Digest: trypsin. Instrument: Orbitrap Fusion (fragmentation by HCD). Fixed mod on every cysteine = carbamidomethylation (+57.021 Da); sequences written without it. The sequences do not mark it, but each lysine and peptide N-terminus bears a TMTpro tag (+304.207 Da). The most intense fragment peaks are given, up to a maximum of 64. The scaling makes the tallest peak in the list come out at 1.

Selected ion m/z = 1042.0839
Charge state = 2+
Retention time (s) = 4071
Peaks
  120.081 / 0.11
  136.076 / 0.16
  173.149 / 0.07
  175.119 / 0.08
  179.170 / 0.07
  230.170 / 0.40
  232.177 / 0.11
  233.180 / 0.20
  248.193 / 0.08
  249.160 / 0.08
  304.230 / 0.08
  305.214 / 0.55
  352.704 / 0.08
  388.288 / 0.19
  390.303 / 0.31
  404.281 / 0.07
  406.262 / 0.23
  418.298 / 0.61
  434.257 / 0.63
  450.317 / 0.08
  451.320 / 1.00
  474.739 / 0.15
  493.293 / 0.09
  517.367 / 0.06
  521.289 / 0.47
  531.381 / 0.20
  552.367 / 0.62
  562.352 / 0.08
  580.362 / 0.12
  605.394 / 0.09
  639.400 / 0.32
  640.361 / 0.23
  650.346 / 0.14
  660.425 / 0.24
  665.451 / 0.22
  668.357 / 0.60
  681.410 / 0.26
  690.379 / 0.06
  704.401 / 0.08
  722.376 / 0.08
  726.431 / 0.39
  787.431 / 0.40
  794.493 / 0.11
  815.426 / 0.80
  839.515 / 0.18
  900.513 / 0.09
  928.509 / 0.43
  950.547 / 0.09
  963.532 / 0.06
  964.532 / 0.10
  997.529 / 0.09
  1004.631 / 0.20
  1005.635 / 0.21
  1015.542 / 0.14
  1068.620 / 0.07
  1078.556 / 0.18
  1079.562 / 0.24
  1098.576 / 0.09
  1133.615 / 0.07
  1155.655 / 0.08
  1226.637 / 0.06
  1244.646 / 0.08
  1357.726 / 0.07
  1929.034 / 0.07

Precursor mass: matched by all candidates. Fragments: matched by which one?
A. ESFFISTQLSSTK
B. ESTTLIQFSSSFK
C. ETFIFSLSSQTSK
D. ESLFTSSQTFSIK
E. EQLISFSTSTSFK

ESFFISTQLSSTK, listed as A. Matched b and y ions stand at 15 for A, 3 for B, 3 for C, 3 for D and 2 for E.

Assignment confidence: 99%
Fragment assignments: 120.08 [F immonium] | 305.21 [cleaved tag] | 406.26 [a1] | 434.26 [b1] | 451.32 [y1] | 493.29 [a2] | 521.29 [b2] | 552.37 [y2] | 639.40 [y3] | 640.36 [a3] | 650.35 [b3-H2O] | 668.36 [b3] | 726.43 [y4] | 787.43 [a4] | 815.43 [b4] | 839.52 [y5] | 900.51 [a5] | 928.51 [b5] | 950.55 [y6-NH3] | 997.53 [b6-H2O] | 1015.54 [b6] | 1068.62 [y7] | 1098.58 [b7-H2O] | 1155.66 [y8] | 1226.64 [b8-H2O] | 1244.65 [b8] | 1357.73 [b9]